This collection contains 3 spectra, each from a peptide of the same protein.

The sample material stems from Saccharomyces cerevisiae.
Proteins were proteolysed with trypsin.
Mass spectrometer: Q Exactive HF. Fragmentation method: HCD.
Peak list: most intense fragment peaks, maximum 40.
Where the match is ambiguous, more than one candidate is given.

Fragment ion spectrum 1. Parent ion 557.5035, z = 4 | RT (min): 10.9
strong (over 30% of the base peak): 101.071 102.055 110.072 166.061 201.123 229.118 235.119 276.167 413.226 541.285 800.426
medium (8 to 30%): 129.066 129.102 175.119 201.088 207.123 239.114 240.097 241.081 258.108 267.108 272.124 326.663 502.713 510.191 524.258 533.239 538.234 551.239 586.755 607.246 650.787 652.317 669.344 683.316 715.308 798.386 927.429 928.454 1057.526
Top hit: PHEQDTHQQAQEEQQHTR
Confidence in the match: 0.99
Could also be: n/a
Identified fragments: 110.072 immonium H | 235.119 b2 | 413.226 y3 | 101.071 immonium Q | 541.285 y4 | 102.055 immonium E | 276.167 y2 | 669.344 y5 | 175.119 y1 | 239.114 internal TH | 240.097 internal EQ-H2O | 586.755 b10(2+) | 927.429 y7 | 607.246 b5 | 551.239 b9(2+) | 798.386 y6 | 207.123 a2 | 510.191 internal HEQD | 652.317 y5-NH3 | 650.787 b11(2+) | 267.108 internal HE | 258.108 internal EQ | 683.316 y11-NH3(2+) | 715.308 b12(2+) | 326.663 y5-NH3(2+) | 533.239 y17(4+) | 524.258 y4-NH3

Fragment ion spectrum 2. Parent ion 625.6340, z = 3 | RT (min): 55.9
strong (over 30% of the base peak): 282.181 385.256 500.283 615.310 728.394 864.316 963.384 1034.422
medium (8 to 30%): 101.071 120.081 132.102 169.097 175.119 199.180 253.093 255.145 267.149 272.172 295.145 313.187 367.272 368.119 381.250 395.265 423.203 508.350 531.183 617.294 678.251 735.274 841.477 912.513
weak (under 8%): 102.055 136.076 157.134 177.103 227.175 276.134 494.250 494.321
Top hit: DHDYFGEVALLN(deam)DLPR
Confidence in the match: 0.99
Could also be: n/a
Identified fragments: 615.310 y5 | 864.316 b7 | 728.394 y6 | 385.256 y3 | 500.283 y4 | 1034.422 b9 | 963.384 b8 | 120.081 immonium F | 841.477 y7 | 255.145 y2-NH3 | 531.183 b4 | 368.119 b3 | 678.251 b5 | 272.172 y2 | 735.274 b6 | 912.513 y8 | 253.093 b2 | 175.119 y1 | 199.180 internal LL-CO | 227.175 internal LL | 102.055 immonium E | 136.076 immonium Y

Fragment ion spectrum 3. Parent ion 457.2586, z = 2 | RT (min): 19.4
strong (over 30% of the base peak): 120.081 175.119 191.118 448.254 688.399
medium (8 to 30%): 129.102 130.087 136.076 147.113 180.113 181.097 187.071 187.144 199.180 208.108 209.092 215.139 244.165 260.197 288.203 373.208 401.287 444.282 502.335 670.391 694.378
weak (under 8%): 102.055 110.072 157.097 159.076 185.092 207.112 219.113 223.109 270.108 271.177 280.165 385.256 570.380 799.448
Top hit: QPGETIIR
Confidence in the match: 0.99
Could also be: n/a
Identified fragments: 448.254 p-H2O(2+) | 175.119 y1 | 688.399 y6 | 209.092 b2-NH3 | 502.335 y4 | 208.108 b2-H2O | 288.203 y2 | 401.287 y3 | 670.391 y6-H2O | 271.177 y2-NH3 | 102.055 immonium E

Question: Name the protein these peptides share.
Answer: cAMP-dependent protein kinase regulatory subunit (BCY1, P07278).

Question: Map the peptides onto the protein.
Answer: PHEQDTHQQAQEEQQHTR (109-126), QPGETIIR (324-331), DHDYFGEVALLNDLPR (362-377).

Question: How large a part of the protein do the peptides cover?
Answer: The peptides include 42 of the 416 residues of the protein (10%).